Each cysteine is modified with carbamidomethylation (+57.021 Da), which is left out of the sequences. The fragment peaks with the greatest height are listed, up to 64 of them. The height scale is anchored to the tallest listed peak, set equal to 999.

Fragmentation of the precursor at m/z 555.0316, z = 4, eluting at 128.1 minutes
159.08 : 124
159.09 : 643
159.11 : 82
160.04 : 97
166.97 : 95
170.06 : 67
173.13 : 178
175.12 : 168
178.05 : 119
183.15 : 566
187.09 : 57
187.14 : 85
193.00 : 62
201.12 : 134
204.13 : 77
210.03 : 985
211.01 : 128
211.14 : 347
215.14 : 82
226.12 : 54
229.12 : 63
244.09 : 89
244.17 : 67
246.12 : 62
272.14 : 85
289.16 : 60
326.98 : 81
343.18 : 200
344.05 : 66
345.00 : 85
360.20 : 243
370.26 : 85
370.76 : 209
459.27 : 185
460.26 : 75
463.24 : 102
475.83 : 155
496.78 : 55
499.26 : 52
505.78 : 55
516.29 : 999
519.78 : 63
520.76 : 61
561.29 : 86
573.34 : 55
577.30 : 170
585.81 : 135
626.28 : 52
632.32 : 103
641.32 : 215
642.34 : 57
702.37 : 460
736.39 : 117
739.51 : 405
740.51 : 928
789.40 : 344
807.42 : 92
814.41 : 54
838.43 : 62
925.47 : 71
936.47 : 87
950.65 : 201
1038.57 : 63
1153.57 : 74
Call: LTGKHETASIDQFSWGVANR 99%
Chemical formula: C97H149N29O31; Theoretical neutral mass: 2216.0974 Da; Mass error: -0.1 ppm; Intensity explained: 46%; Bond coverage: 13 of 19; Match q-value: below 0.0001; Neutral mass: 2216.097 Da; Residues the ladder does not order: L1-T2, G3-A8
Explained peaks:
516.29,y5
159.09,immonium W
702.37,y6
789.40,y7
360.20,y3
641.32,b12 2+
343.18,y3-NH3
459.27,y4
173.13,int SI-CO
577.30,b11 2+
175.12,y1
201.12,int SI
159.08,int TG
632.32,b12-H2O 2+
463.24,b9 2+
244.09,int DQ
936.47,y8
187.14,a2
272.14,y2-NH3
215.14,b2
925.47,b9
244.17,a3
519.78,b10 2+
229.12,int ID
838.43,b8
289.16,y2
499.26,y5-NH3

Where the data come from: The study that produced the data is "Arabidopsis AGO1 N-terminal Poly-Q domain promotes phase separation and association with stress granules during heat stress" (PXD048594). The sample was prepared from Arabidopsis thaliana. GFP-AGO1 was immunoprecipitated from Arabidopsis seedlings after 1 h heat stress at 37°C and its interacting proteins were identified by mass spectrometry. Enrichment was measured against Col-0 and GFP-only control IPs. Enzyme: trypsin. Acquisition was done on Q Exactive Plus.